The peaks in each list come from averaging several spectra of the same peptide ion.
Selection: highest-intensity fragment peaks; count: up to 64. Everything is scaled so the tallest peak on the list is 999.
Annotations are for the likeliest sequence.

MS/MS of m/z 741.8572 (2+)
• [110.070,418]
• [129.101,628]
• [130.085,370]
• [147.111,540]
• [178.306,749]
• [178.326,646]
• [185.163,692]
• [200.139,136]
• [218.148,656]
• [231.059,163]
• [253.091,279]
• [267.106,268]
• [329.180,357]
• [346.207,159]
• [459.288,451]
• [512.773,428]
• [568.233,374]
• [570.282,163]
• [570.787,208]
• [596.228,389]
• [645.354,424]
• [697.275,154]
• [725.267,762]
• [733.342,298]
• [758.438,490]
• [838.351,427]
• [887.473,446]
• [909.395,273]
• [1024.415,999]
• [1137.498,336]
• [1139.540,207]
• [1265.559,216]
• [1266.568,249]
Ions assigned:
110.070	immonium H
129.101	y1-H2O
130.085	y1-NH3
147.111	y1
200.139	y2-H2O
218.148	y2
231.059	b2
253.091	int DH
267.106	int HE
329.180	y3-NH3
346.207	y3
459.288	y4
512.773	y9^2
568.233	a5
570.282	y10^2
570.787	y10^2+i
596.228	b5
645.354	y6
697.275	a6
725.267	b6
733.342	p-NH3^2
758.438	y7
838.351	b7
887.473	y8
909.395	b8
1024.415	b9
1137.498	b10
1265.559	b11
1266.568	b11+i
Possible sequences:
#1 DDIDHEIADLQAK [secure]
Modified residues: none; Molecular formula: C62H99N17O25; Monoisotopic mass: 1481.6998 Da; Intensity explained: 83%; Cleavages seen: 11 of 12; Taxon: Escherichia coli

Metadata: In terms of species, the sample is from Escherichia coli. Ions fragmented via HCD.